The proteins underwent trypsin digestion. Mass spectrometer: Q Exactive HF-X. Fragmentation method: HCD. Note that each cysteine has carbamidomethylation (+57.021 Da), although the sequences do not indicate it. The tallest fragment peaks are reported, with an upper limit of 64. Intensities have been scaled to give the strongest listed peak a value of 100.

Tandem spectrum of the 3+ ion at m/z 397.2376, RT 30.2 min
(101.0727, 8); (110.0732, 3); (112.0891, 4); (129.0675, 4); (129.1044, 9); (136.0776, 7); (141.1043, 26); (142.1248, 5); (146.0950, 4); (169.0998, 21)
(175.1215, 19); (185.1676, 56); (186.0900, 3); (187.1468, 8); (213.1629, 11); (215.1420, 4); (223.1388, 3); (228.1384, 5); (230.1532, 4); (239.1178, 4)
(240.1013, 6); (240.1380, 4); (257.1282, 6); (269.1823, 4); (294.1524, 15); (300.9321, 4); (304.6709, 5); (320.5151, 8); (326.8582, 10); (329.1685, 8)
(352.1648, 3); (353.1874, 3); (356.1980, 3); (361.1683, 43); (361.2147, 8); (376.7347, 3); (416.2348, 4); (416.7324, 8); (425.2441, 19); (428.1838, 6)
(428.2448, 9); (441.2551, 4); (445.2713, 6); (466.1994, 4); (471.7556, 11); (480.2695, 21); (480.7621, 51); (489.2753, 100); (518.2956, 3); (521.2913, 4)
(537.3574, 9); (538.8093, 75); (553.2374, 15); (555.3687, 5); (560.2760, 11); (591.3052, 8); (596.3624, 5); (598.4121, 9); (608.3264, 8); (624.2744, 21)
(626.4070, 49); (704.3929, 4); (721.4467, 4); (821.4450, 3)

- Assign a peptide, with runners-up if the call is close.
  IVQQIYGGRR (confidence 99%)

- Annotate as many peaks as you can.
  * 489.2753 = y8^2+
* 538.8093 = y9^2+
* 185.1676 = a2
* 480.7621 = y8-NH3^2+
* 425.2441 = y7^2+
* 175.1215 = y1
* 213.1629 = b2
* 428.2448 = y4-NH3
* 591.3052 = y5-NH3
* 361.2147 = y6^2+
* 101.0727 = imm Q
* 416.7324 = y7-NH3^2+
* 136.0776 = imm Y
* 257.1282 = internal-QQ
* 445.2713 = y4
* 228.1384 = internal-VQ
* 304.6709 = y5^2+
* 704.3929 = y6-NH3
* 112.0891 = imm R-NH3
* 356.1980 = internal-VQQ
* 223.1388 = y4^2+

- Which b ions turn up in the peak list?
  b2.

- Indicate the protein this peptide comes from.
  Formate--tetrahydrofolate ligase (fhs, A0A7Z8CX79, Carnobacterium divergens), residues 453 to 462.

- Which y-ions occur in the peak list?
  y1, y4, y5, y6, y7, y8 and y9.